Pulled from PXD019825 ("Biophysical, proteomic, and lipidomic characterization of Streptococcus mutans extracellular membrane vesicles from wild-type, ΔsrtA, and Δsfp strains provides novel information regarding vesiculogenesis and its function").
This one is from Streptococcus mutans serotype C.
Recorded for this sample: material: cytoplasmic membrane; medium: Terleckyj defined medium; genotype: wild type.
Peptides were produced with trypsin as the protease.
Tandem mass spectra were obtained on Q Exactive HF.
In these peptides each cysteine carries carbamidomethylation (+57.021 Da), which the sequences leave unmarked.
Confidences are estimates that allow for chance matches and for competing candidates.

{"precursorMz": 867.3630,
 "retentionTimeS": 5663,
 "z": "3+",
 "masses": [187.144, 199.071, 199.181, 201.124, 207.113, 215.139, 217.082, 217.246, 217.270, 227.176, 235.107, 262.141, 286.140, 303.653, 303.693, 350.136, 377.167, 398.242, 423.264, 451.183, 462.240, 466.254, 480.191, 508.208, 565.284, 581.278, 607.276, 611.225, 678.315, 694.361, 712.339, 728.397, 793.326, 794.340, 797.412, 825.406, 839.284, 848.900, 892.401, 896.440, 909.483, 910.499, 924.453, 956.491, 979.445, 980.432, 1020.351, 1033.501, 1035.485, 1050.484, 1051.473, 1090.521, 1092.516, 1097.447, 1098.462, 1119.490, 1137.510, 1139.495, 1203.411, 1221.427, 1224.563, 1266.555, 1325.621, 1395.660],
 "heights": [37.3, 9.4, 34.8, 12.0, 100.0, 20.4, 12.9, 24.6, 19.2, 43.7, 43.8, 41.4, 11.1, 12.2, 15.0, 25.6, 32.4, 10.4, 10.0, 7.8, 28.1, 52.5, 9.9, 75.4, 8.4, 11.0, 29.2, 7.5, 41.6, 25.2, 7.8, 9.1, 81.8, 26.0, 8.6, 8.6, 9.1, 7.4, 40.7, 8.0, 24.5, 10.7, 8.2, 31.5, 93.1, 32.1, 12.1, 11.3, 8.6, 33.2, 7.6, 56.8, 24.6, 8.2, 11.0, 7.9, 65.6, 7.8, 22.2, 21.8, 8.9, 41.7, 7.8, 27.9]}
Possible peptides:
#1 SFDTGDSM(ox)YNSLESASVDAVMDDK (confidence 0.99)
PTMs: oxidation on M8
Elemental formula: C106H162N26O46S2
Share of listed intensity explained: 56%
Bonds covered: 16 of 23
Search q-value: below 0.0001
Protein: ABC transporter substrate-binding protein/permease (IGS65_004085, A0AAX1K5A2)
Protein positions: 160-183
Protein's organism: Streptococcus mutans
Precursor neutral mass: 2599.067 Da
Annotation: y2 +DK 262.141, y3 +D 377.167, y5 +VM 607.276, y6 +A 678.315, y7 +D 793.326, y8 +V 892.401, y9 +S 979.445, y10 +A 1050.484, y11 +S 1137.510, y12 +E 1266.555, b2 +SF 235.107, b3 +D 350.136, b4 +T 451.183, b5 +G 508.208, b9 1020.351, b11 +NS 1221.427, y11-18 1119.490, y18-18^2 980.432, b8-18 839.284, b11-18 1203.411, a2 207.113, int(DT-18) 199.071, int(SL) 201.124, int(DT) 217.082, int(VDA) 286.140
Apparently also in the isolation window: ILVFGHQNPDSDAIGSSMAYAYLK, charge 3, m/z 866.43; its peaks: b2 227.176, y3 423.264, y6 728.397, y9 1033.501, y10 1090.521